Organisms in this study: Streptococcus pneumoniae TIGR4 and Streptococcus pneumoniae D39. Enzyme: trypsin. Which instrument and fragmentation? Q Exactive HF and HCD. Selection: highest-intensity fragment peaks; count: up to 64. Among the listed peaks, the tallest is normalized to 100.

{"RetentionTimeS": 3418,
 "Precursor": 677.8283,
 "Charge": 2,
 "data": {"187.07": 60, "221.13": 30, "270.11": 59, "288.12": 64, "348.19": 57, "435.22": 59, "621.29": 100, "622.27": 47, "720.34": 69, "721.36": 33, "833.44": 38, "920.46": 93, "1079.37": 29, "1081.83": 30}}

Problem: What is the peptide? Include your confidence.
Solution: GETFSLVGESGSGK
Reliability: 0.99
Competing matches: none found

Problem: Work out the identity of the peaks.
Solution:
187.07	b2
270.11	b3-H2O
288.12	b3
348.19	y4
435.22	y5
621.29	y7
720.34	y8
833.44	y9
920.46	y10

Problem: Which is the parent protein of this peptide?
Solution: Oligopeptide transport ATP-binding protein AmiF (amiF, P18766, Streptococcus pneumoniae), residues 35 to 48.

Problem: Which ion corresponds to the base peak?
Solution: m/z 621.29 corresponds to y7, i.e. the last 7 residues (GESGSGK), charge 1+.

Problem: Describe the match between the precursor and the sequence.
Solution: Referenced to the computed m/z of 677.8279, the error is +0.6 ppm.

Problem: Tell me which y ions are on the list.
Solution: y4, y5, y7, y8, y9 and y10.